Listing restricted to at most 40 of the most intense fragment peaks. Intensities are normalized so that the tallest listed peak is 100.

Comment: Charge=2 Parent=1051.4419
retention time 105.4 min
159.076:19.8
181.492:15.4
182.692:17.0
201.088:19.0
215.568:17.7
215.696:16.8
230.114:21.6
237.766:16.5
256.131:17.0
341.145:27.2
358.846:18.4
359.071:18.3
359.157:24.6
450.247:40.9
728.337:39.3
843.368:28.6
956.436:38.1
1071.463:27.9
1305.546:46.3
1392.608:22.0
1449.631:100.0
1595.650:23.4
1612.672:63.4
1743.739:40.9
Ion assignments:
1449.631: y12
1743.739: y14
450.247: y3
728.337: y5
843.368: y6
341.145: b4-H2O
359.157: b4
1595.650: y13-NH3
1392.608: y11
230.114: b3
159.076: b2
201.088: internal-AE
Best hit: SAAEMYGSSFDLDYDFQR (very strong)
Modified residues: none
Formula: C92H128N22O33S
Theoretical neutral mass: 2100.8735 Da
Precursor mass error: -2.0 ppm
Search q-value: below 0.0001
Observed mass: 2100.869 Da
Residues whose order the peaks leave open: S1-A2, M5-Y6, S8-L12, Y14-D15, F16-R18

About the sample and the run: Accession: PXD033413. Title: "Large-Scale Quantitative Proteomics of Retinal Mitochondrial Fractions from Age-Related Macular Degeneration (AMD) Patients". The sample originates from Homo sapiens. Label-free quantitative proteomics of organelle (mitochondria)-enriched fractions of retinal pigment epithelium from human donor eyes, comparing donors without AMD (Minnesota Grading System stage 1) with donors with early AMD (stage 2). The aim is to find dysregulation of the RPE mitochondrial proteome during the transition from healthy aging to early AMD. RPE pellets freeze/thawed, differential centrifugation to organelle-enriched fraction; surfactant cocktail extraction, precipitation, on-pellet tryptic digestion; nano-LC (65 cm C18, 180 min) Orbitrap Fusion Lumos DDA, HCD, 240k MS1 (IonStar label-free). The sample: material: retinal pigment epithelium, organelle-enriched fraction; clinical group: no AMD (Minnesota Grading System stage 1). Digest: trypsin. Acquired on Orbitrap Fusion Lumos.